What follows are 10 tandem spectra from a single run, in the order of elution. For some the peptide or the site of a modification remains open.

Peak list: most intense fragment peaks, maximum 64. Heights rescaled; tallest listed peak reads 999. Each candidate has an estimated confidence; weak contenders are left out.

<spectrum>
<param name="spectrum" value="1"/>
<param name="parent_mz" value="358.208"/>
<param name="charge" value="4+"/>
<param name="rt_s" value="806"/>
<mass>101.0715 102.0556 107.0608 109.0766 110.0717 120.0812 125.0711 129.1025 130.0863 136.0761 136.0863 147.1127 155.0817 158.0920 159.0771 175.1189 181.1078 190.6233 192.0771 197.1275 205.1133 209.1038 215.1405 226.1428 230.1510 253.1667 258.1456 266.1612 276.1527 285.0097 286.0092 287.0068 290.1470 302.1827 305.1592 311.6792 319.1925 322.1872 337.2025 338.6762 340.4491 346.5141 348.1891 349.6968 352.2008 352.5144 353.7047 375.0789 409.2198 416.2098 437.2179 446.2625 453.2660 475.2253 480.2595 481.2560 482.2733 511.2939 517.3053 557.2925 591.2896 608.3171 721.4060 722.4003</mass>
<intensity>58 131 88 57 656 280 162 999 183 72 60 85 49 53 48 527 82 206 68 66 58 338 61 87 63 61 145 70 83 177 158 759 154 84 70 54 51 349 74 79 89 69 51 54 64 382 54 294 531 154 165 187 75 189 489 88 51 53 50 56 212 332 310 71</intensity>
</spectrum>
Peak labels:
ion	m/z
y1	175.1189
y2	322.1872
y3	409.2198
y3(2+)	205.1133
y4	480.2595
y5	608.3171
y6	721.4060
y9(2+)	511.2939
y12(3+)	453.2660
b2	209.1038
b3	337.2025
y1-NH3	158.0920
y2-NH3	305.1592
y5-NH3	591.2896
y6-H2O(2+)	352.2008
b3-H2O	319.1925
a2	181.1078
p-NH3(4+)	353.7047
internal AS	159.0771
internal TK	230.1510
internal HK	266.1612
imm Q	101.0715
imm H	110.0717
imm F	120.0812
Rank 1: AHKAATKIQASFR isolated at M+1 [near certain]

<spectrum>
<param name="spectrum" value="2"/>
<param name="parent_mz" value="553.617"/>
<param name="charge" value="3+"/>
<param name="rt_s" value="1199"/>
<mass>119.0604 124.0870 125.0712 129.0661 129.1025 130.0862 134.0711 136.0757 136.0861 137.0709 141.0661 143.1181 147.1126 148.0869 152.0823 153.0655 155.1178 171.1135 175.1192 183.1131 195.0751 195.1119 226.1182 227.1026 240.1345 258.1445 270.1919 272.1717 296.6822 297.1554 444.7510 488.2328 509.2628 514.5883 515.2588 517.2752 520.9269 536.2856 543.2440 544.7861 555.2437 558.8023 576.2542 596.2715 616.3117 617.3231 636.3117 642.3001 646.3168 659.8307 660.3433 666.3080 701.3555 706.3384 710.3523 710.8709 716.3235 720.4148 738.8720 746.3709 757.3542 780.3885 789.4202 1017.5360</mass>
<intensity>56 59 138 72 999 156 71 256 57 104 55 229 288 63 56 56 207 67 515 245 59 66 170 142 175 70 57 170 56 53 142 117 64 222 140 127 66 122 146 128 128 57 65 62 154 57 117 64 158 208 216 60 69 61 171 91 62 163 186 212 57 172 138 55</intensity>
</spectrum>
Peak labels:
ion	m/z
y1	175.1192
y6	789.4202
y7(2+)	444.7510
y8	1017.5360
y8(2+)	509.2628
y9(2+)	558.8023
y10(2+)	616.3117
y11(2+)	659.8307
y12(2+)	710.3523
y13(2+)	738.8720
b2	183.1131
b3	240.1345
b6	543.2440
b7	642.3001
y12-H2O(2+)	701.3555
a2	155.1178
Rank 1: (+26.02)-VGGTSDVEVNEKKDR [likely]

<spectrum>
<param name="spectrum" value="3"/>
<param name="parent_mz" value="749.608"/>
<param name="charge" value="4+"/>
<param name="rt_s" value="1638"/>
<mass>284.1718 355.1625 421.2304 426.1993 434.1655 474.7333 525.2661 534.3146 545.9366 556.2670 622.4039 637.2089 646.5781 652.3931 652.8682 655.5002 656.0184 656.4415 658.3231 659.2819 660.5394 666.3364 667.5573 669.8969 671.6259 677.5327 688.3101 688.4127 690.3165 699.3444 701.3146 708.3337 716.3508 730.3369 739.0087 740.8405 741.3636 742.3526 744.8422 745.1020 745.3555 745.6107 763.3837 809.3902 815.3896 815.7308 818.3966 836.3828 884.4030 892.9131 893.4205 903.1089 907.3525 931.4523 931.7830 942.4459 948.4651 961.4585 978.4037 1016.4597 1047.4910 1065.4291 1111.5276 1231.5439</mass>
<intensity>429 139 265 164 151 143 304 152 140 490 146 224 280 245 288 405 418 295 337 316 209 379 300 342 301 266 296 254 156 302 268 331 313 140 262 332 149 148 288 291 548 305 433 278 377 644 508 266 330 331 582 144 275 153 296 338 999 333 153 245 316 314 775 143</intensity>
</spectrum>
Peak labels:
ion	m/z
y2	284.1718
y3	421.2304
y4	534.3146
y6	763.3837
y8	948.4651
y8(2+)	474.7333
y9	1111.5276
y9(2+)	556.2670
y14(2+)	818.3966
y14(3+)	545.9366
y23(3+)	815.3896
y26(3+)	931.7830
b6	688.3101
b13	1231.5439
b18(2+)	892.9131
b19(2+)	942.4459
y14-H2O(2+)	809.3902
b4-H2O	434.1655
p-NH3(4+)	745.1020
internal PQE	355.1625
internal PQEA	426.1993
internal PQEAV	525.2661
p-NH3(4+) isotope	745.3555
p-NH3(4+) 2nd isotope	745.6107
y23(3+) isotope	815.7308
b18(2+) isotope	893.4205
Rank 1: NSSYVHGGVDASGKPQEAVYGQNDIHHK isolated at M+1 [very likely]

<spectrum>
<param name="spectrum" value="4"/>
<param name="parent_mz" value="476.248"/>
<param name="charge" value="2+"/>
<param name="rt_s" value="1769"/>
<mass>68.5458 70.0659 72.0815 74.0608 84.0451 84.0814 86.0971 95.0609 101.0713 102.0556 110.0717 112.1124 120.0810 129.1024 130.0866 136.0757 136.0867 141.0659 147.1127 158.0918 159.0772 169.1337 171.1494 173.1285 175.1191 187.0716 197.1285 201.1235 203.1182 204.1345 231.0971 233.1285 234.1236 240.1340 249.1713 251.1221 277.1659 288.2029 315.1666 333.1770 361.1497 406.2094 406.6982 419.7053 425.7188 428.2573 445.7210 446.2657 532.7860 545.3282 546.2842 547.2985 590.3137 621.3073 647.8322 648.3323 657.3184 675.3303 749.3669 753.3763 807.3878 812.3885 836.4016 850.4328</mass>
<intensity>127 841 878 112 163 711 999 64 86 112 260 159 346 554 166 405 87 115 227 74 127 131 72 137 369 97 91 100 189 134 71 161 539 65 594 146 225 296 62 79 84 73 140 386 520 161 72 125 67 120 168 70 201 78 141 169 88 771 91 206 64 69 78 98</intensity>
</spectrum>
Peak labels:
ion	m/z
y1	175.1191
y2	288.2029
y4	546.2842
y5	675.3303
y6	812.3885
y6(2+)	406.6982
b2	277.1659
b3	406.2094
y1-NH3	158.0918
y5-H2O	657.3184
a1	112.1124
a2	249.1713
imm E-H2O	84.0451
imm L/I	86.0971
imm E	102.0556
imm H	110.0717
Rank 1: (+26.02)-LHEEELR [toss-up]; else (+26.02)-IHEEEIR [toss-up]
I/L variants: identical fragment masses.

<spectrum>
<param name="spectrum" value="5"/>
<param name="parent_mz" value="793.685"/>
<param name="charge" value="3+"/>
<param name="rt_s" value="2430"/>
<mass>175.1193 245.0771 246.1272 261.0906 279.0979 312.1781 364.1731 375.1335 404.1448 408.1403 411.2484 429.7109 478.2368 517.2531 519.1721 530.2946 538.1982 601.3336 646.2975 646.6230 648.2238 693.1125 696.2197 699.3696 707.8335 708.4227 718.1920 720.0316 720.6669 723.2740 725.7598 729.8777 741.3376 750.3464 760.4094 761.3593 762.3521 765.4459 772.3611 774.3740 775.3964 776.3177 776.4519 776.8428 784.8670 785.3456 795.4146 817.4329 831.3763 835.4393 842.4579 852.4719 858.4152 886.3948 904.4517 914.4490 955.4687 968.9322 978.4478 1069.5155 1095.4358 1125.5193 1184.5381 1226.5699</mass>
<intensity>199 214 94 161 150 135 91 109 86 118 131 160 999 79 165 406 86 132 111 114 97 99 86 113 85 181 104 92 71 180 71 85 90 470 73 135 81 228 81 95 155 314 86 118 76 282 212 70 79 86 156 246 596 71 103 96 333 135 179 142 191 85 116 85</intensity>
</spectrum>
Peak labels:
ion	m/z
y6	530.2946
y7	601.3336
y8	761.3593
y9	858.4152
y9(2+)	429.7109
y10	955.4687
y10(2+)	478.2368
y12	1069.5155
y13	1184.5381
Rank 1: (+43.01)-AM(+15.99)NYNAKDEVDGGPPC(+57.02)APGGTAK [long shot]

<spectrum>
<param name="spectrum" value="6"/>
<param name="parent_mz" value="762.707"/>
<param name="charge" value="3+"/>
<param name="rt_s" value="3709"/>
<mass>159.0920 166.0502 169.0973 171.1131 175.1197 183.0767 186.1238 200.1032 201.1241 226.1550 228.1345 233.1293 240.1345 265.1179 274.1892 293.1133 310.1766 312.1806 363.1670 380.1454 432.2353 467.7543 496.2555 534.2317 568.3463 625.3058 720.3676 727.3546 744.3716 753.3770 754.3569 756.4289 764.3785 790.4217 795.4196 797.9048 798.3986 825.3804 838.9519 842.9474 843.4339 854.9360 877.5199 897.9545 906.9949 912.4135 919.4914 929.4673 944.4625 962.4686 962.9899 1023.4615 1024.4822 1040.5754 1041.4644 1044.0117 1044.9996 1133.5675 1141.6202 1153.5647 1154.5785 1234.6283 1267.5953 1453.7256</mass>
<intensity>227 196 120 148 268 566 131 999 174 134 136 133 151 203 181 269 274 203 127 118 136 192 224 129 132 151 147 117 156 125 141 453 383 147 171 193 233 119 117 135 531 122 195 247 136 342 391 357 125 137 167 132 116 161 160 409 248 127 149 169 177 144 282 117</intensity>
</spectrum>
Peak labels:
ion	m/z
y2	310.1766
y3	496.2555
y4	625.3058
y6	825.3804
y7	912.4135
y9	1153.5647
y10	1267.5953
y13(2+)	797.9048
y15(2+)	897.9545
y16(2+)	962.4686
y17(2+)	1044.0117
b2	200.1032
b3	363.1670
b10	1133.5675
y12-H2O(2+)	753.3770
b2-NH3	183.0767
internal YES	380.1454
imm W	159.0920
Rank 1: AQYESLAAK(+57.02)NLQSAEEWYK [likely]

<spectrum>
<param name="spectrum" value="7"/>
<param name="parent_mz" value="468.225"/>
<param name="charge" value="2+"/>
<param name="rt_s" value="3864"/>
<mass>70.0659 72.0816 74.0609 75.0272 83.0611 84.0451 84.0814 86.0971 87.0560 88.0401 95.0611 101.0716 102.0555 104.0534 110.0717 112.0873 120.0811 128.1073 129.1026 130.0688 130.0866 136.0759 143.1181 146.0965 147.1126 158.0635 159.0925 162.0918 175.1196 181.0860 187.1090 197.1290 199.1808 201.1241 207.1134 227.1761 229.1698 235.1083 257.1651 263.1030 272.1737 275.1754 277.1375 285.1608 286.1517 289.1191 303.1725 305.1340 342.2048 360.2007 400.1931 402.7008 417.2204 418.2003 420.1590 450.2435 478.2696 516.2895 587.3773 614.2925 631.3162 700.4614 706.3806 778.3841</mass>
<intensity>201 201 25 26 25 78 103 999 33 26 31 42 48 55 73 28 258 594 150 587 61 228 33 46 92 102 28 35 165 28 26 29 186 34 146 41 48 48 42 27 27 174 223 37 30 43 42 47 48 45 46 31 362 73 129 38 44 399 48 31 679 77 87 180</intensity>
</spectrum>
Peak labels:
ion	m/z
y1	175.1196
y3	360.2007
y4	417.2204
y5	516.2895
y6	631.3162
y7	778.3841
b1	158.0635
b2	305.1340
b3	420.1590
y2-NH3	286.1517
y4-NH3	400.1931
y6-NH3	614.2925
a1	130.0688
a2	277.1375
internal FD-CO	235.1083
internal FD	263.1030
imm V	72.0816
imm Q-NH3	84.0451
imm D	88.0401
imm Q	101.0716
imm M	104.0534
imm R-NH3	112.0873
imm F	120.0811
Rank 1: (+26.02)-MFDVGGQR [very likely]

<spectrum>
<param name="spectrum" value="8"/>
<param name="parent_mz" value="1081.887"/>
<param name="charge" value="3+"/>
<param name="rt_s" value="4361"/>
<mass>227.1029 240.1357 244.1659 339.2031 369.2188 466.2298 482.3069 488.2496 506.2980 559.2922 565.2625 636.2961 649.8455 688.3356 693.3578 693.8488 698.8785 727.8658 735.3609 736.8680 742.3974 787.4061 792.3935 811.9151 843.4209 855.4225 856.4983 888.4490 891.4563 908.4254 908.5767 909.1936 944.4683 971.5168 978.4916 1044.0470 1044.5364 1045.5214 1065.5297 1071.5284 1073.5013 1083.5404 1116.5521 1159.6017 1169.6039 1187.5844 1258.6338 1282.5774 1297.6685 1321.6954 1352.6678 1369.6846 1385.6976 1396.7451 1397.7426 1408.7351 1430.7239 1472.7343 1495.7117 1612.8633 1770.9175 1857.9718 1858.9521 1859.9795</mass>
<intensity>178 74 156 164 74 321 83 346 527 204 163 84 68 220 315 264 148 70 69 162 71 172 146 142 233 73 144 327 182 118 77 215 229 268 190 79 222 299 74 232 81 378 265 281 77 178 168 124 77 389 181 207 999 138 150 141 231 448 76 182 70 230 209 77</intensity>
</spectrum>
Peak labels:
ion	m/z
y2	244.1659
y4	488.2496
y5	559.2922
y6	688.3356
y7	787.4061
y8	888.4490
y11	1159.6017
y13	1385.6976
y13(2+)	693.3578
y14	1472.7343
y14(2+)	736.8680
b4	506.2980
b8	856.4983
b9	971.5168
b11	1169.6039
b12	1297.6685
b13	1396.7451
b13(2+)	698.8785
b14(2+)	742.3974
b17	1770.9175
b18	1857.9718
y13-CH4SO	1321.6954
y14-CH4SO	1408.7351
y14-H2O(2+)	727.8658
b27-NH3(2+)	1369.6846
internal PE	227.1029
internal PPGVD	466.2298
b13 isotope	1397.7426
Rank 1: KYTLPPGVDPTQVSSSLSPEGTLTVEAPM(+15.99)PK isolated at M+1 [very likely]

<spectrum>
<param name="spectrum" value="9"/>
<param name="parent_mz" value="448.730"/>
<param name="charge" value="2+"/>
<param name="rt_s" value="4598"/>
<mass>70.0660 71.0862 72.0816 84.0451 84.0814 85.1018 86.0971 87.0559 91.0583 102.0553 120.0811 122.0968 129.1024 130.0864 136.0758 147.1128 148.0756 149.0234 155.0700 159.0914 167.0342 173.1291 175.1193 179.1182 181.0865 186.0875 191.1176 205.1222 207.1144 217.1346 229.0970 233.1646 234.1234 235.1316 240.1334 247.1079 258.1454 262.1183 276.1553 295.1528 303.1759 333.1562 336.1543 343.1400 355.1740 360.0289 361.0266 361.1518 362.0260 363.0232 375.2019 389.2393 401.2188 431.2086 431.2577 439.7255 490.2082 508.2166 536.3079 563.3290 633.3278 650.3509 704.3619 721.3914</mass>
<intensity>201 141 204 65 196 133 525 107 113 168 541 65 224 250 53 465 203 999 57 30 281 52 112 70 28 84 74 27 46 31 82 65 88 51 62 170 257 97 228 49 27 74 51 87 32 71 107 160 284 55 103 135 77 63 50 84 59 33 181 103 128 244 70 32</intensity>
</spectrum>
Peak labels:
ion	m/z
y1	147.1128
y2	276.1553
y3	389.2393
y4	536.3079
y5	650.3509
y6	721.3914
b2	247.1079
b3	361.1518
b4	508.2166
y1-H2O	129.1024
y1-NH3	130.0864
y2-H2O	258.1454
y5-NH3	633.3278
y6-NH3	704.3619
b2-H2O	229.0970
b3-H2O	343.1400
b4-H2O	490.2082
a1	148.0756
a3	333.1562
p-H2O(2+)	439.7255
internal AN	186.0875
internal NF-CO	234.1234
internal NF	262.1183
internal NFI	375.2019
imm E-H2O	84.0451
imm K-NH3	84.0814
imm L/I	86.0971
imm N	87.0559
imm E	102.0553
imm F	120.0811
Rank 1: (+27.99)-FANFIEK [very likely]

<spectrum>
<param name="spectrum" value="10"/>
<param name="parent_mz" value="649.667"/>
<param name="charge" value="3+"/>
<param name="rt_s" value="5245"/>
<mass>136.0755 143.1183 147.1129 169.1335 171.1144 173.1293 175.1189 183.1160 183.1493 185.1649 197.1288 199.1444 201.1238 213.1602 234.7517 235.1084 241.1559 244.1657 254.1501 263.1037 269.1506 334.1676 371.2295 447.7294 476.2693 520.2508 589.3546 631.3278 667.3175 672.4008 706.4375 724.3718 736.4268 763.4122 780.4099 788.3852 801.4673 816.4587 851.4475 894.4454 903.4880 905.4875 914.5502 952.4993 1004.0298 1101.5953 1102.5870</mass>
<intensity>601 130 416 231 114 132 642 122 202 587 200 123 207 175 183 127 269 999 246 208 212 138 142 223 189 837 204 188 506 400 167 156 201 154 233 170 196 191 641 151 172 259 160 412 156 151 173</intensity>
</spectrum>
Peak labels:
ion	m/z
y1	147.1129
y4	476.2693
y5	589.3546
y6	736.4268
y7	851.4475
y8	952.4993
b2	254.1501
b4	520.2508
b5	667.3175
b5(2+)	334.1676
b6	780.4099
b7	894.4454
b7(2+)	447.7294
Rank 1: (+26.02)-LNEHFLNTTDFLDTIK [very likely]

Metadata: The study's record names Homo sapiens and Mus musculus. PSD fractionation (sucrose/Triton/deoxycholate) or antibody immunoprecipitation from cortex lysate; SDS-PAGE, gel slices trypsin-digested, peptides extracted, stage-tip desalting; nanoLC (EASY-nLC1200) on Q Exactive Plus Orbitrap. Sample conditions: strain: hiPSC-derived induced neurons; material: induced neurons; time: 3 weeks; extract: postsynaptic density fraction. The peptides come from proteins digested with trypsin. Fragmentation used: HCD.